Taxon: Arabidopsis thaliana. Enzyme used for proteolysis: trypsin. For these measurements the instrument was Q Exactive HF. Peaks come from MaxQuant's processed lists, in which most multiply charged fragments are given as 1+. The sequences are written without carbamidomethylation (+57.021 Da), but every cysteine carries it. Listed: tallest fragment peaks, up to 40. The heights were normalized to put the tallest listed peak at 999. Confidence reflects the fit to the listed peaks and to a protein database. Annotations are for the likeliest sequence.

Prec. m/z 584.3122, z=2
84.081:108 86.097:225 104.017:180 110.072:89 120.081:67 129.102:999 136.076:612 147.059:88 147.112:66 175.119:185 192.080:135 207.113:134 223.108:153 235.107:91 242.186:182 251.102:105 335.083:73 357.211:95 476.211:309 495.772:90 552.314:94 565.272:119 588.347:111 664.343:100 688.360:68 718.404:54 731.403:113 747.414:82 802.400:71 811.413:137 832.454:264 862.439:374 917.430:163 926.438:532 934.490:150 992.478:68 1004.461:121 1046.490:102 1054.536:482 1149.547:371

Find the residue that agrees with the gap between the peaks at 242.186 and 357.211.
Gap: 115.025 | Match: aspartate (D) | Residue mass: 115.027

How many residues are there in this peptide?
10 residues in total.

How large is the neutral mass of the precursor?
With 1.00728 as the proton mass, (m/z − 1.00728) × 2 = 1166.610 Da.

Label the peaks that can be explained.
84.08 (imm. K-NH3), 86.10 (imm. L/I), 120.08 (imm. F), 175.12 (y1), 242.19 (b2), 357.21 (b3), 552.31 (parent-CH4SO²⁺), 565.27 (y5), 664.34 (y6), 747.41 (y7-CH4SO), 811.41 (y7), 862.44 (y8-CH4SO), 926.44 (y8), 1054.54 (y9)

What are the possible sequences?
LKDFVM[Oxidation]AATR
Confidence in the match: 0.99
Lower-ranked matches: nothing close

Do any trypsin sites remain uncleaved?
The enzyme failed to cut after K2, giving a count of 1.